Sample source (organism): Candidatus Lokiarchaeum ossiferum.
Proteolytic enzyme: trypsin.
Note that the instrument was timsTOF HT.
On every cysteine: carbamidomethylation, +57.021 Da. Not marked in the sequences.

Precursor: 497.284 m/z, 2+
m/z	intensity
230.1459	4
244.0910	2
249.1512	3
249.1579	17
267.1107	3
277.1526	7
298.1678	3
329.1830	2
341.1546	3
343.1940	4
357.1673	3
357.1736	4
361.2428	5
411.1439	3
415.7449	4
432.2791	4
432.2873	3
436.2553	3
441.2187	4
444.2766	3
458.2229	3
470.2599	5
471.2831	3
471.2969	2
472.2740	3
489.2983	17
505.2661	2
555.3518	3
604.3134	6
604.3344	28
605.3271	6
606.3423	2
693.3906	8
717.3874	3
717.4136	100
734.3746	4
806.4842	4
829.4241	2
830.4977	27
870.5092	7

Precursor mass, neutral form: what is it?
Applying (m/z − 1.00728) × 2 yields 992.553 Da.

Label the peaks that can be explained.
361.2428 y(3)
489.2983 y(4)
604.3344 y(5)
717.4136 y(6)
830.4977 y(7)
415.7449 y(7)++
277.1526 b(2)
505.2661 b(4)
230.1459 y(2)-H2O
471.2969 y(4)-H2O
472.2740 y(4)-NH3
249.1579 a(2)
244.0910 DQ internal
343.1940 QLT internal
357.1736 LDQ internal
458.2229 DQLT internal
470.2599 LLDQ internal

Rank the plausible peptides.
YLLDQLTK (99%)

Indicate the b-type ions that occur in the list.
b2 and b4.

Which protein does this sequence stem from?
Transcription regulator TrmB N-terminal domain-containing protein (NEF87_000855, A0ABY6HMF9), residues 308 to 315.